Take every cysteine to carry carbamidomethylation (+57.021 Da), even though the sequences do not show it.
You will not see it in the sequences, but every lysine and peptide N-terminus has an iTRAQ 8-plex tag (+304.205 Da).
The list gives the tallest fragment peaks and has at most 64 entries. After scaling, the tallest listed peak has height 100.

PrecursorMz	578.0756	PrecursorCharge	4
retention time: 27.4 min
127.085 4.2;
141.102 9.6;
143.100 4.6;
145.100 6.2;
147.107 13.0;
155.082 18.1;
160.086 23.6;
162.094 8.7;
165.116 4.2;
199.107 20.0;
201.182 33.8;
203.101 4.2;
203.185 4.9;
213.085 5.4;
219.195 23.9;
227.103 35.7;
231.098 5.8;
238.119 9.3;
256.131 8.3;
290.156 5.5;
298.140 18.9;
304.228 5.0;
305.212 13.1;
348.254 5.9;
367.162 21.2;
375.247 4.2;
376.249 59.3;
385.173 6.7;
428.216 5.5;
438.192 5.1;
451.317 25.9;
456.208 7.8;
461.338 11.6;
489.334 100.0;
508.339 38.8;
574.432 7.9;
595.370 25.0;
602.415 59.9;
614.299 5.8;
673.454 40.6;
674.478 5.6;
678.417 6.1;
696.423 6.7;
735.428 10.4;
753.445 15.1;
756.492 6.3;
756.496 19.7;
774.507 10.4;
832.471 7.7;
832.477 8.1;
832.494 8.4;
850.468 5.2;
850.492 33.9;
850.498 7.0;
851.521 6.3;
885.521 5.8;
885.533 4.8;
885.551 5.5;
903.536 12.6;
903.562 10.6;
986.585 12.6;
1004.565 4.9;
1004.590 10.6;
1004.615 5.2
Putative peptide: ALLATETPEASAPGTSGK - very high
PTMs: only the fixed ones | Monoisotopic mass: 2308.2736 Da | Intensity explained: 69% | Backbone bonds with an ion: 13 of 17 | Protein match: Ribosomal L1 domain-containing protein 1 (Rsl1d1, Q8BVY0) | Position in protein: 393-410 | Taxon: Mus musculus | Observed mass: 2308.273 Da | Residues whose order the peaks leave open: P8-A12
Peak annotations: 451.317 (y1); 508.339 (y2); 595.370 (y3); 696.423 (y4); 753.445 (y5); 850.492 (y6); 376.249 (b1); 489.334 (b2); 602.415 (b3); 673.454 (b4); 774.507 (b5); 903.536 (b6); 1004.590 (b7); 735.428 (y5-H2O); 832.477 (y6-H2O); 756.492 (b5-H2O); 885.533 (b6-H2O); 986.585 (b7-H2O); 348.254 (a1); 461.338 (a2); 127.085 (internal PG-CO); 155.082 (internal PG); 199.107 (internal TP); 203.101 (internal TE-CO); 213.085 (internal TE-H2O); 227.103 (internal PE); 231.098 (internal TE); 238.119 (internal SAP-H2O); 256.131 (internal SAP); 298.140 (internal PEA); 385.173 (internal PEAS); 456.208 (internal PEASA); 305.212 (whole tag)

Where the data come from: The biological material was derived from Mus musculus. Sample details: material: cultured fibroblast cells; time: 24 h treatment; medium: DMEM with 10% fetal bovine serum; mixed in run: normal NIH-3T3 and Ras-transformed NIH-3T3 cells treated with vehicle (DMSO), geldanamycin, PU-H71 or pochoxime A. The digestion used trypsin. Mass spectrometer used: TripleTOF 5600.